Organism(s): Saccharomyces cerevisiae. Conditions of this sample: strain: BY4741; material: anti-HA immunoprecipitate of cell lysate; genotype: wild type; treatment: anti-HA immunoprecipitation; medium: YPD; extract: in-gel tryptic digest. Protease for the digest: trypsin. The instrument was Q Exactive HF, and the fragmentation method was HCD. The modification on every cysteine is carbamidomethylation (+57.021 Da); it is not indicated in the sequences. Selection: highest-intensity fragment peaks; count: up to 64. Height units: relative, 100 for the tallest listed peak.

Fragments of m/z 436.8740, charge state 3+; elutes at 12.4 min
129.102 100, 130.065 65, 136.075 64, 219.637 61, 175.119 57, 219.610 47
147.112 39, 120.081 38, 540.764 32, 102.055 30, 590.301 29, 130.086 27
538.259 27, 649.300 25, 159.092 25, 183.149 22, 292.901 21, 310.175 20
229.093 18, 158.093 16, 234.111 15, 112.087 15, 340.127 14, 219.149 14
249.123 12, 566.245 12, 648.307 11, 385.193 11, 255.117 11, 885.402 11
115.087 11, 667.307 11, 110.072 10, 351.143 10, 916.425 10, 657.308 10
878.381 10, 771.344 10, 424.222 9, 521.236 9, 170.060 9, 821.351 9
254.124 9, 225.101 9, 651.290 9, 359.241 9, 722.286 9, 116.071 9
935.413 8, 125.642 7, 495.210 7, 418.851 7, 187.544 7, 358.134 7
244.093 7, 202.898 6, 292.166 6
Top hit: NNRWAENNYK
Estimated confidence: 0.99
Modifications: none; Chemical formula: C56H81N19O18; Calculated mass: 1307.6007 Da; Precursor error: -0.4 ppm; Matched intensity: 45%; Bonds covered: 7 of 9; Taxon: Saccharomyces cerevisiae; Order not fixed by the main ion series: W4-A5
Identified fragments: immonium E (102.055), immonium R-NH3 (112.087), y1-H2O (129.102), y1-NH3 (130.086), immonium Y (136.075), y1 (147.112), immonium W (159.092), b2 (229.093), y2-H2O (292.166), y2 (310.175), int ENN-H2O (340.127), int ENN (358.134), b3 (385.193), y3 (424.222), y4-NH3 (521.236), y4 (538.259), y8^2 (540.764), y5-H2O (649.300), y5 (667.307), b6 (771.344), b7 (885.402)